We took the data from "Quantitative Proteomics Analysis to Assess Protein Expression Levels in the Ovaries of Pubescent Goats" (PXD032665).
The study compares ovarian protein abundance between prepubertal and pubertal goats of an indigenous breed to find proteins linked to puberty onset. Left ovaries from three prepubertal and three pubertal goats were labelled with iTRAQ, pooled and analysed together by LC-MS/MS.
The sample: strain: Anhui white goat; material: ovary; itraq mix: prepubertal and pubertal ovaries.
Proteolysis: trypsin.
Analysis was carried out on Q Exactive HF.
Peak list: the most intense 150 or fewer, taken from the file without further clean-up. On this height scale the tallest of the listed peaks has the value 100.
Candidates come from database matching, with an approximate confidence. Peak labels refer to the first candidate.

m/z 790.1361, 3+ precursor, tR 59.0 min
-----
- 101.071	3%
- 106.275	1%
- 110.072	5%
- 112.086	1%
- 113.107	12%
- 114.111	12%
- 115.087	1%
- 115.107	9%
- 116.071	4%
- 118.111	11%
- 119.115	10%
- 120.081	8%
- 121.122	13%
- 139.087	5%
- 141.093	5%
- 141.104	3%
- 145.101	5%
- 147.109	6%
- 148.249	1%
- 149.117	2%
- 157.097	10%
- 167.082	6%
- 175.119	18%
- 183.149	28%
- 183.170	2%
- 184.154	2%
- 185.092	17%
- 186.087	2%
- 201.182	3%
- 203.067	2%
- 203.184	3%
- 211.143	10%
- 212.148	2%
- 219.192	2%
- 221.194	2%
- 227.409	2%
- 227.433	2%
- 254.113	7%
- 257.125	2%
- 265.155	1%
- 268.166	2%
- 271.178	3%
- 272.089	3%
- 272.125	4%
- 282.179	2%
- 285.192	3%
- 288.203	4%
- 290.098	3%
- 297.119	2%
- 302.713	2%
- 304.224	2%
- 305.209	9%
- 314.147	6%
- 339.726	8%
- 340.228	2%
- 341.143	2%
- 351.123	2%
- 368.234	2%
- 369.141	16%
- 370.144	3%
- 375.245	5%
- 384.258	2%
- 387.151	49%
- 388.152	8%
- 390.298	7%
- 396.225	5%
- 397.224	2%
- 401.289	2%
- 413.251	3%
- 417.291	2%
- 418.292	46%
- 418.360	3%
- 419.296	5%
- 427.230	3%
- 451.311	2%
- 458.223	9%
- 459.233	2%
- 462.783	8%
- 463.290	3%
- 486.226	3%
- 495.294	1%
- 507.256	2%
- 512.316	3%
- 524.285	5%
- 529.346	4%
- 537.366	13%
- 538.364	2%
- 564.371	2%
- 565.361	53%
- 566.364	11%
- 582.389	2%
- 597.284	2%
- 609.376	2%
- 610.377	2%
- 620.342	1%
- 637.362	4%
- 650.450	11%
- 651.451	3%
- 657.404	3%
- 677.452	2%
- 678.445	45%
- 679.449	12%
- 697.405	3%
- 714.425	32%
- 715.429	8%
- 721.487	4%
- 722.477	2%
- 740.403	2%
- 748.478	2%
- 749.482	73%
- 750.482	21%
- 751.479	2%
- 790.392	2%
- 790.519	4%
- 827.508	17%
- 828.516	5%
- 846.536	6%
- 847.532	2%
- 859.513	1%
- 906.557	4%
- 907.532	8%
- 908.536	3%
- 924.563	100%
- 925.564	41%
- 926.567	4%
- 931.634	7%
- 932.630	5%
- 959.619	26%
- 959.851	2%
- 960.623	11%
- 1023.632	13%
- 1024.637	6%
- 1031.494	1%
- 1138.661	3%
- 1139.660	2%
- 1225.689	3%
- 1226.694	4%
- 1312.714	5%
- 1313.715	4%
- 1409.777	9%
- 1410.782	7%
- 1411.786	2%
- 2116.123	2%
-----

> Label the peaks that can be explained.
101.071 -> immonium Q; 112.086 -> immonium R-17; 113.107 -> tag reporter; 114.111 -> tag reporter; 115.107 -> tag reporter; 118.111 -> tag reporter; 119.115 -> tag reporter; 121.122 -> tag reporter; 157.097 -> internal-PS-28; 167.082 -> internal-PS-18; 175.119 -> y1; 183.149 -> internal-PL-28; 184.154 -> internal-PL-28 13C; 185.092 -> internal-PS; 186.087 -> internal-GQ; 203.067 -> internal-SD; 211.143 -> internal-PL; 212.148 -> internal-PL 13C; 254.113 -> internal-PSS-18; 257.125 -> internal-QQ; 268.166 -> internal-PLG; 271.178 -> y2-17; 272.089 -> internal-SSD-18; 272.125 -> internal-PSS; 282.179 -> internal-LAP; 288.203 -> y2; 290.098 -> internal-SSD; 314.147 -> internal-GQQ; 384.258 -> y3-17; 387.151 -> internal-PSSD; 388.152 -> internal-PSSD 13C; 390.298 -> a1; 396.225 -> internal-PLGQ; 397.224 -> internal-PLGQ 13C; 401.289 -> y3; 418.292 -> b1; 419.296 -> b1 13C; 427.230 -> internal-LGQQ; 462.783 -> y8^2; 512.316 -> y9^2; 524.285 -> internal-PLGQQ; 529.346 -> y4; 537.366 -> a2; 565.361 -> b2; 566.364 -> b2 13C; 597.284 -> internal-PLPSSD; 637.362 -> internal-PLGQQL; 650.450 -> a3; 651.451 -> a3 13C; 657.404 -> y5; 678.445 -> b3; 679.449 -> b3 13C; 697.405 -> y6-17; 714.425 -> y6; 715.429 -> y6 13C; 721.487 -> a4; 749.482 -> b4; 750.482 -> b4 13C; 751.479 -> b4 13C2; 827.508 -> y7; 828.516 -> y7 13C; 846.536 -> b5; 847.532 -> b5 13C; 907.532 -> y8-17; 908.536 -> y8-17 13C; 924.563 -> y8; 925.564 -> y8 13C; 926.567 -> y8 13C2; 959.619 -> b6; 960.623 -> b6 13C; 1023.632 -> y9; 1024.637 -> y9 13C; 1138.661 -> y10; 1139.660 -> y10 13C; 1225.689 -> y11; 1226.694 -> y11 13C; 1312.714 -> y12; 1313.715 -> y12 13C; 1409.777 -> y13; 1410.782 -> y13 13C; 1411.786 -> y13 13C2

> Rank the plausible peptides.
(itraq8)-LFLAPLPSSDVPLGQQLLR - secure, 99%

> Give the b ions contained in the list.
b1, b2, b3, b4, b5 and b6.

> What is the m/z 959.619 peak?
Ion: b6. m/z: 959.619. Corresponds to the first 6 residues (LFLAPL), charge 1+.

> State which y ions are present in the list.
y1, y2, y3, y4, y5, y6, y7, y8, y9, y10, y11, y12 and y13.